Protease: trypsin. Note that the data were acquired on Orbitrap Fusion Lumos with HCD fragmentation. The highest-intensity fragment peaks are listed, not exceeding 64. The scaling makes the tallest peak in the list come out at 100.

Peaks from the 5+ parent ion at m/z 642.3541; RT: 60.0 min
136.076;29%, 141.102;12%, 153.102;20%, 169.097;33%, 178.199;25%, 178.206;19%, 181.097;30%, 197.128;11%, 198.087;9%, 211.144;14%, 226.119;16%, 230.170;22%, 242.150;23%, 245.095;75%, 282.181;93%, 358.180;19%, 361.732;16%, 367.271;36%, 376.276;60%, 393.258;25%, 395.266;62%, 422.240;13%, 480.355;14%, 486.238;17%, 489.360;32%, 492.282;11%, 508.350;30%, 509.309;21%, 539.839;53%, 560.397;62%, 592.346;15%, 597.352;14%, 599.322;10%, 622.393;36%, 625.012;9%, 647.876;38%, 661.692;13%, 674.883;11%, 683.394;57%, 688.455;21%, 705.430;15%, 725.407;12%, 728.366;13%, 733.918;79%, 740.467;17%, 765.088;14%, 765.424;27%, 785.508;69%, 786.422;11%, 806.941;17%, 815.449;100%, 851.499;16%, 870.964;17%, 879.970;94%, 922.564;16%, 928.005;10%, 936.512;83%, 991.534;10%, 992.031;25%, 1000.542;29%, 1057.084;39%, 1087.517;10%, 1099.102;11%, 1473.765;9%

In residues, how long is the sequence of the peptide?
26 residues.

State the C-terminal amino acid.
Lysine (K)

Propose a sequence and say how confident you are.
- IPALLNTQPM(ox)LQLEYTATDRHPQALK(tmt): 95%

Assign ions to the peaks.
[(136.08, "imm Y"), (141.10, "int(PA-CO)"), (169.10, "int(PA)"), (211.14, "b2"), (226.12, "int(QP)"), (230.17, "intact tag"), (242.15, "int(LQ)"), (245.10, "int(PM(ox))"), (282.18, "b3"), (358.18, "int(PM(ox)L)"), (367.27, "a4"), (376.28, "y1"), (393.26, "y5++"), (395.27, "b4"), (480.36, "a5"), (486.24, "int(QPM(ox)L)"), (489.36, "y2"), (508.35, "b5"), (509.31, "int(PALLN)"), (539.84, "y7++"), (560.40, "y3"), (597.35, "y8++"), (599.32, "int(PM(ox)LQL)"), (622.39, "b6"), (647.88, "y9++"), (674.88, "y10-NH3++"), (683.39, "y10++"), (688.46, "y4"), (705.43, "b7-H2O"), (725.41, "y11-NH3++"), (728.37, "int(PM(ox)LQLE)"), (733.92, "y11++"), (785.51, "y5"), (786.42, "y18+++"), (806.94, "y12-NH3++"), (815.45, "y12++"), (851.50, "b8"), (870.96, "y13-H2O++"), (879.97, "y13++"), (922.56, "y6"), (928.01, "y14-NH3++"), (936.51, "y14++"), (991.53, "y15-H2O++"), (992.03, "y15-NH3++"), (1000.54, "y15++"), (1057.08, "y16++")]

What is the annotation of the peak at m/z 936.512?
That's y14++ at m/z 936.512, in other words the last 14 residues (LEYTATDRHPQALK), charge 2+.

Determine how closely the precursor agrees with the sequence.
The error is +0.5 ppm relative to the theoretical m/z of 642.3538.

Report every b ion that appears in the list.
b2, b3, b4, b5, b6 and b8.